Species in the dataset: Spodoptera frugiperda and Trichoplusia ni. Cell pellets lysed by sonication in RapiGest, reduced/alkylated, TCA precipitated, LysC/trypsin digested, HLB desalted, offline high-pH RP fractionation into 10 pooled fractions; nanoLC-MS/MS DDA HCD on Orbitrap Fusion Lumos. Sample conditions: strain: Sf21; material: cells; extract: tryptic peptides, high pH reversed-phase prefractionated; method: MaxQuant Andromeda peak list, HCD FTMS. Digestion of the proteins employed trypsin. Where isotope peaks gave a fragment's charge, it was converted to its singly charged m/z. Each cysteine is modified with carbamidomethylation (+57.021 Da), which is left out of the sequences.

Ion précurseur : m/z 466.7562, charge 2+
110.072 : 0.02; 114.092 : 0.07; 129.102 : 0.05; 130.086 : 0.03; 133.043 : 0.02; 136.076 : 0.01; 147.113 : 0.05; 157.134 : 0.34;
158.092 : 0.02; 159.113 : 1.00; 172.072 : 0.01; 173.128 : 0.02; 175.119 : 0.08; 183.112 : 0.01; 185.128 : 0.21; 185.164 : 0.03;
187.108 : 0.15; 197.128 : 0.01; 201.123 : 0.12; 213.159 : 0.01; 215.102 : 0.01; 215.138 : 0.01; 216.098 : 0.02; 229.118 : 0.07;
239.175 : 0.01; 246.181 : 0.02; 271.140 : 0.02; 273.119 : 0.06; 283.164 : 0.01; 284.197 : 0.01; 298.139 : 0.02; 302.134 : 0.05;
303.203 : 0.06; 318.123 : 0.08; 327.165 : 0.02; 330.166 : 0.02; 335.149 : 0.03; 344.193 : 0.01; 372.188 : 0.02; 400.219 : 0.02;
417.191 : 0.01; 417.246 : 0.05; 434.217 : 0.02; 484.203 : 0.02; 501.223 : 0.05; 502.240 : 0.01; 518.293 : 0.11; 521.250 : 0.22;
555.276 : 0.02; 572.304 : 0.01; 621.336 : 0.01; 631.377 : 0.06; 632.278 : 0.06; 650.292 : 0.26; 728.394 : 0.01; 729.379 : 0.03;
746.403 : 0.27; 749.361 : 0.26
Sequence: SVDITNGVK
Confidence: 99%
Modifications: none; Calculated monoisotopic mass: 931.4975 Da; Precursor mass error: +0.4 ppm; Share of listed intensity explained: 54%; Cleavages seen: 7 of 8; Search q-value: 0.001; Precursor neutral mass: 931.498 Da; Stretches of unproven order: S1-V2
Labelled peaks:
mz,ion
129.10,y1-H2O
130.09,y1-NH3
147.11,y1
159.11,a2
172.07,int. NG
187.11,b2
197.13,int. IT-H2O
201.12,int. DI-CO
215.10,int. VD
215.14,int. IT
216.10,int. TN
229.12,int. DI
246.18,y2
271.14,int. NGV
273.12,int. TNG
302.13,b3
303.20,y3
330.17,int. DIT
372.19,int. TNGV
400.22,y4-NH3
417.25,y4
518.29,y5
631.38,y6
728.39,y7-H2O
729.38,y7-NH3
746.40,y7